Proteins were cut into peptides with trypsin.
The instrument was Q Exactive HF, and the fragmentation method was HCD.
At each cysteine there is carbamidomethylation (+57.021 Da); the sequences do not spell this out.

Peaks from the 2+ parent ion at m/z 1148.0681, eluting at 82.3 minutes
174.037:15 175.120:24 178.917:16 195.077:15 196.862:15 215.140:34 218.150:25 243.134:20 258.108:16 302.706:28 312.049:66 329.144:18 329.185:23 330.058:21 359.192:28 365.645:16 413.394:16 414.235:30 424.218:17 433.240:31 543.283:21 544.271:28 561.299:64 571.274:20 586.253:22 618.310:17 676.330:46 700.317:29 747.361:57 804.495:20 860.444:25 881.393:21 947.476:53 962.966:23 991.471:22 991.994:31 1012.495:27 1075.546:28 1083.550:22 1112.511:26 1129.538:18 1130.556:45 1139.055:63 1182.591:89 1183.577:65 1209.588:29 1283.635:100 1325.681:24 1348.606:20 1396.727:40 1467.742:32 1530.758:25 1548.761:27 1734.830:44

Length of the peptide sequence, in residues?
22 residues.

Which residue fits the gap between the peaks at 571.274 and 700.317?
Gap: 129.043 | Match: glutamate (E) | Residue mass: 129.043

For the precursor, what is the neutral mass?
2294.122 Da, found by subtracting 1.00728 from the m/z and multiplying the difference by 2.

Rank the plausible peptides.
#1 ELAGAEEQALHAQSIADQSQAK (prob. 99%)

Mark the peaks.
{"1283.635": "y12", "561.299": "y5", "1139.055": "p-18^2", "747.361": "y7", "947.476": "y9", "676.330": "y6", "1734.830": "b17", "1396.727": "y13", "215.140": "a2", "1467.742": "y14", "433.240": "y4", "700.317": "b7", "544.271": "y5-17", "1075.546": "y10", "1012.495": "b10", "1548.761": "b15", "218.150": "y2", "860.444": "y8", "1530.758": "b15-18", "329.185": "y3-17", "962.966": "y18^2", "991.471": "y19^2", "1083.550": "y21^2", "881.393": "b9-18", "543.283": "y5-18", "571.274": "b6", "243.134": "b2", "1129.538": "y11-17", "329.144": "internal EQA", "424.218": "b5-18", "258.108": "internal EQ"}

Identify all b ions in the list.
b2, b6, b7, b10, b15 and b17.